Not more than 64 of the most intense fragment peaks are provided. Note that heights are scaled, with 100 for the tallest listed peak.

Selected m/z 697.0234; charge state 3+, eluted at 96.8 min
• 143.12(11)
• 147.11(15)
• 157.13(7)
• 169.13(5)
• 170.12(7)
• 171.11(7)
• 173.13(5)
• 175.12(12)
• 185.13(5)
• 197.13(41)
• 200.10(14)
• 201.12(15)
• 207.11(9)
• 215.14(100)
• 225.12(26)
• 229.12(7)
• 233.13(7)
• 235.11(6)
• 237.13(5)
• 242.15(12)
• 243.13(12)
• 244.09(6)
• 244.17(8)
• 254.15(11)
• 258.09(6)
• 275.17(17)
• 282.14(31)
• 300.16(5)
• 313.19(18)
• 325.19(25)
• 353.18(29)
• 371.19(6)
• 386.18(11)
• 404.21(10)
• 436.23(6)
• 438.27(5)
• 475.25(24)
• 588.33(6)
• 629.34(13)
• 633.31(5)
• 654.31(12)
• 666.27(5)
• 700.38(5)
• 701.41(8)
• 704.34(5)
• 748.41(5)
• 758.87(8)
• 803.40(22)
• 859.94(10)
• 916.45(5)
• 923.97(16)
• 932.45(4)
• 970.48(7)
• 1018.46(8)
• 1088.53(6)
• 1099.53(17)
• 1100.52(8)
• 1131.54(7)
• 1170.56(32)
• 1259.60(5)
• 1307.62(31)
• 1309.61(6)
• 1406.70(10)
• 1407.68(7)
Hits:
1) EIGAIAQVHAEN(-17.03)GDLIAEGAK (0.70)
2) none of these (0.30)
Peaks accounted for:
147.11	y1
275.17	y3
404.21	y4
475.25	y5
588.33	y6
970.48	y10
1099.53	y11
1170.56	y12
1307.62	y13
654.31	y13++
1406.70	y14
803.40	y16++
859.94	y17++
923.97	y19++
243.13	b2
300.16	b3
371.19	b4
201.12	y2-NH3
758.87	y15-H2O++
225.12	b2-H2O
282.14	b3-H2O
353.18	b4-H2O
215.14	a2
143.12	int(IG-CO)
157.13	int(AI-CO)
171.11	int(IG)
185.13	int(AI)
200.10	int(AQ)
229.12	int(DL)
237.13	int(VH)
242.15	int(IGA)
313.19	int(IAQ)
436.23	int(AQVH)

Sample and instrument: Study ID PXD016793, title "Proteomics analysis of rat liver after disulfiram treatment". Derived from Rattus norvegicus. Sample details: strain: Sprague-Dawley; material: liver; treatment: disulfiram; dose: 100 mg/kg body weight; medium: standard diet; time: 12 weeks. The protein sample was treated with trypsin for digestion. Setup: Q Exactive, HCD.